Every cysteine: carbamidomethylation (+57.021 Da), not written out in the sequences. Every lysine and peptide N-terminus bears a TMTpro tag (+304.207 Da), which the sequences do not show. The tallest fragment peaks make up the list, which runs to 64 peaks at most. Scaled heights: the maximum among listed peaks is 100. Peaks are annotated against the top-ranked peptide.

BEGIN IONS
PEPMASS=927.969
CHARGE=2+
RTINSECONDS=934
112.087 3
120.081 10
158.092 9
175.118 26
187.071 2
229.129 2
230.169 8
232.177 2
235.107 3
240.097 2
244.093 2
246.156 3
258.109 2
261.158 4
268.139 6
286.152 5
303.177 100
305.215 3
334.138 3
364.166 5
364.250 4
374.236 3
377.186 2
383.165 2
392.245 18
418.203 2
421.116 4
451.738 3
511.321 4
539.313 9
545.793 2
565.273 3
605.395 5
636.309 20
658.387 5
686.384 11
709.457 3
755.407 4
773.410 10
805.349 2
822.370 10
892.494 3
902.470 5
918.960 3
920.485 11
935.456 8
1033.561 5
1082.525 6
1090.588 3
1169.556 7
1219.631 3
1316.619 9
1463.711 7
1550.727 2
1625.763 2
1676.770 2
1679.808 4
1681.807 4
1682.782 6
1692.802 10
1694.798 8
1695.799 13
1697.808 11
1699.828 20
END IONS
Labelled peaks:
303.177: y3
175.118: y1
636.309: y6
392.245: b1
920.485: b5
686.384: b3
773.410: b4
822.370: y8
120.081: imm(F)
1316.619: y12
158.092: y1-NH3
539.313: b2
935.456: y9
1169.556: y11
1463.711: y13
1082.525: y10
1033.561: b6
658.387: a3
902.470: b5-H2O
286.152: y3-NH3
261.158: FL internal
755.407: b4-H2O
364.250: a1
511.321: a2
235.107: FS internal
1219.631: b8
112.087: imm(R-NH3)
918.960: parent-H2O(2+)
305.215: whole tag
565.273: y5
246.156: y2
1090.588: b7
334.138: AFD internal
258.109: GEA internal
187.071: GE internal
244.093: DGA internal
805.349: y8-NH3
418.203: y4
229.129: y2-NH3
240.097: GEA-H2O internal
Proposed peptide: SFFSFLGEAFDGAR
Reliability: firm
Close rivals: -
Explained intensity: 72%; Measured neutral mass: 1853.923 Da

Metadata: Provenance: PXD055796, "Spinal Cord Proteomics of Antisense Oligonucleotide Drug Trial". Sample from Homo sapiens. The sample: run type: fraction series; material: spinal cord tissue; extract: high-pH reversed-phase peptide fraction; fraction: 25. Proteolysis was carried out with trypsin. Instrument = Orbitrap Astral; fragmentation = HCD.